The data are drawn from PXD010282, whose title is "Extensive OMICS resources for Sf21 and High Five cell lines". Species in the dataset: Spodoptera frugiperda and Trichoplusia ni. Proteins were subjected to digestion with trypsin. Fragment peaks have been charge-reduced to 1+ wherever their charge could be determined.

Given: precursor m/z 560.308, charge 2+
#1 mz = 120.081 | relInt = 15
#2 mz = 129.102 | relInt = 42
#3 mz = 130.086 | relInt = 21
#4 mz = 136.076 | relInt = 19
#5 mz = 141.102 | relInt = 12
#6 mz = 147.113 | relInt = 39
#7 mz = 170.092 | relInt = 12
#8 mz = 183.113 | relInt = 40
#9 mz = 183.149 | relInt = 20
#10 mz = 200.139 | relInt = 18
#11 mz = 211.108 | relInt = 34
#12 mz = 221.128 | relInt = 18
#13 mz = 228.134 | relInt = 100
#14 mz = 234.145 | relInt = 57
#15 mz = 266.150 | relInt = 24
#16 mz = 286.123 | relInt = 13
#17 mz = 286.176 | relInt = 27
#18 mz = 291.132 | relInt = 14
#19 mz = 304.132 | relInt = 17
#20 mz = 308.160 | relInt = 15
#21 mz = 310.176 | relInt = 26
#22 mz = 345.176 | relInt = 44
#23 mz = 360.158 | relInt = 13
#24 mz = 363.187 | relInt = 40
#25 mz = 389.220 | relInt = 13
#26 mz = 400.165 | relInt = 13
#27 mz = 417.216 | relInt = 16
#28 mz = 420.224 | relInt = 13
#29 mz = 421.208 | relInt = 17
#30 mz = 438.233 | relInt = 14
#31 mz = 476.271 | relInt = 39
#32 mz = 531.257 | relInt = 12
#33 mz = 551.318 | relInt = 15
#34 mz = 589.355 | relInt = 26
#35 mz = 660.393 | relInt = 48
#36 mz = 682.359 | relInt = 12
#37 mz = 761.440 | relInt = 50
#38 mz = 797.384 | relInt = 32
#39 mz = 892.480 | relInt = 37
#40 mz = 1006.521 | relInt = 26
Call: INMTALIESK
Match confidence: almost certain
Mods: none | Theoretical neutral mass: 1118.6005 Da | Cleavages seen: 9 of 9 | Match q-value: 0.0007 | Measured neutral mass: 1118.601 Da | Order not shown by the fragments: none
Peak labels:
#1 mz = 120.081 | relInt = 15 | id = unknown
#2 mz = 129.102 | relInt = 42 | id = y1-H2O
#3 mz = 130.086 | relInt = 21 | id = y1-NH3
#4 mz = 136.076 | relInt = 19 | id = unknown
#5 mz = 141.102 | relInt = 12 | id = unknown
#6 mz = 147.113 | relInt = 39 | id = y1
#7 mz = 170.092 | relInt = 12 | id = unknown
#8 mz = 183.113 | relInt = 40 | id = unknown
#9 mz = 183.149 | relInt = 20 | id = unknown
#10 mz = 200.139 | relInt = 18 | id = a2
#11 mz = 211.108 | relInt = 34 | id = b2-NH3
#12 mz = 221.128 | relInt = 18 | id = unknown
#13 mz = 228.134 | relInt = 100 | id = b2
#14 mz = 234.145 | relInt = 57 | id = y2
#15 mz = 266.150 | relInt = 24 | id = unknown
#16 mz = 286.123 | relInt = 13 | id = int(MTA-H2O)
#17 mz = 286.176 | relInt = 27 | id = y5-H2O++
#18 mz = 291.132 | relInt = 14 | id = unknown
#19 mz = 304.132 | relInt = 17 | id = int(MTA)
#20 mz = 308.160 | relInt = 15 | id = unknown
#21 mz = 310.176 | relInt = 26 | id = unknown
#22 mz = 345.176 | relInt = 44 | id = y3-H2O
#23 mz = 360.158 | relInt = 13 | id = unknown
#24 mz = 363.187 | relInt = 40 | id = y3
#25 mz = 389.220 | relInt = 13 | id = unknown
#26 mz = 400.165 | relInt = 13 | id = unknown
#27 mz = 417.216 | relInt = 16 | id = int(MTAL)
#28 mz = 420.224 | relInt = 13 | id = unknown
#29 mz = 421.208 | relInt = 17 | id = unknown
#30 mz = 438.233 | relInt = 14 | id = y8-NH3++
#31 mz = 476.271 | relInt = 39 | id = y4
#32 mz = 531.257 | relInt = 12 | id = b5
#33 mz = 551.318 | relInt = 15 | id = unknown
#34 mz = 589.355 | relInt = 26 | id = y5
#35 mz = 660.393 | relInt = 48 | id = y6
#36 mz = 682.359 | relInt = 12 | id = unknown
#37 mz = 761.440 | relInt = 50 | id = y7
#38 mz = 797.384 | relInt = 32 | id = unknown
#39 mz = 892.480 | relInt = 37 | id = y8
#40 mz = 1006.521 | relInt = 26 | id = y9